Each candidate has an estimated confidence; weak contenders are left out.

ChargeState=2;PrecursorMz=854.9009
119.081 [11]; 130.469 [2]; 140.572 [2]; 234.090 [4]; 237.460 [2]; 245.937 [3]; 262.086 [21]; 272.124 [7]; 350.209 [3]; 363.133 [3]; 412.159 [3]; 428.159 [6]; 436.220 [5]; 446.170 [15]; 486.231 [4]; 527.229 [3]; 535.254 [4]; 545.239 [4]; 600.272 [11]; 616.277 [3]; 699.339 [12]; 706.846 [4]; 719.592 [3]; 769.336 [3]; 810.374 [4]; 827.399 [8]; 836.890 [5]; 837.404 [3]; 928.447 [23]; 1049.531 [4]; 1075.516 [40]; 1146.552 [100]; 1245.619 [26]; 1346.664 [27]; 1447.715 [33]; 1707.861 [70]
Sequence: TC[+57.0215]TTVAFTQVNSEDK[+8.0142]
Probability correct: 0.99
Other contenders: none in contention
Elemental formula: C64[13C]6H113N17[15N]2O28S
Monoisotopic mass: 1707.7865 Da
Bond coverage: 10 of 14
From protein: Large ribosomal subunit protein eL8 (RPL7A, P62424)
Location: 198-212
Measured neutral mass: 1707.787 Da
Order not shown by the fragments: T1-C2, S12-K15
Fragment ions: {"486.231": "y4", "600.272": "y5", "699.339": "y6", "827.399": "y7", "928.447": "y8", "1075.516": "y9", "1146.552": "y10", "1245.619": "y11", "1346.664": "y12", "1447.715": "y13", "262.086": "b2", "363.133": "b3", "810.374": "y7-NH3", "446.170": "b4-H2O", "545.239": "b5-H2O", "616.277": "b6-H2O", "234.090": "a2"}

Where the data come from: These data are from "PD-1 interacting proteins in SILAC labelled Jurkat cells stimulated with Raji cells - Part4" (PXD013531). Source organism: Homo sapiens. Conditions of this sample: strain: Jurkat T cells with heavy-labelled Raji B cells; material: PD-1-OST affinity-purified complexes from cell lysate; extract: Strep-Tactin affinity purification. Proteins were cut into peptides with trypsin. MS/MS acquired on Orbitrap Fusion Lumos. These are deconvoluted peaks, so an ion of higher charge, the precursor included, can appear at its 1+ m/z.